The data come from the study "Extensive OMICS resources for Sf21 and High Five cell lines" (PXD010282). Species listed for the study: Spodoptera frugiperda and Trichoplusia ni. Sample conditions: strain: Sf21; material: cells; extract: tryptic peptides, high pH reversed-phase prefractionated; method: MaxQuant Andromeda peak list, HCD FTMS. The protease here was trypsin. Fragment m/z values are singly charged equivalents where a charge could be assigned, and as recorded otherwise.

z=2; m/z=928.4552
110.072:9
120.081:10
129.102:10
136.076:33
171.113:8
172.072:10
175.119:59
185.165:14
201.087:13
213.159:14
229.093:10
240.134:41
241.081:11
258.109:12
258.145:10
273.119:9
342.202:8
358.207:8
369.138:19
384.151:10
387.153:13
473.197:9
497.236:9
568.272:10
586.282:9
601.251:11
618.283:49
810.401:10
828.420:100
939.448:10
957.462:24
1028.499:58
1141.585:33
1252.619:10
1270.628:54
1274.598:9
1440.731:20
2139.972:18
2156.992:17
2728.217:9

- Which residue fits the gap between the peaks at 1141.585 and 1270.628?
  The residue matching the gap of 129.043 is glutamate (E), residue mass 129.043.

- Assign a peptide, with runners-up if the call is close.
  AESGAGIEIAEPLPGSSDR (confidence 99%)

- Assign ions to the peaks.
  * 175.119 = y1
* 618.283 = y6
* 957.462 = y9
* 1141.585 = y11
* 1270.628 = y12
* 1440.731 = y14
* 201.087 = b2
* 473.197 = b6
* 586.282 = b7
* 273.119 = y2-NH3
* 601.251 = y6-NH3
* 939.448 = y9-H2O
* 1252.619 = y12-H2O
* 568.272 = b7-H2O
* 810.401 = b9-H2O
* 171.113 = internal GI

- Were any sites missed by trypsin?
  Count: 0.

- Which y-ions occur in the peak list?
  y1, y6, y9, y11, y12 and y14.

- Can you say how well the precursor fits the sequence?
  m/z calculated: 928.4552. Resulting error: 0.0 ppm.

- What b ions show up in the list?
  b2, b6 and b7.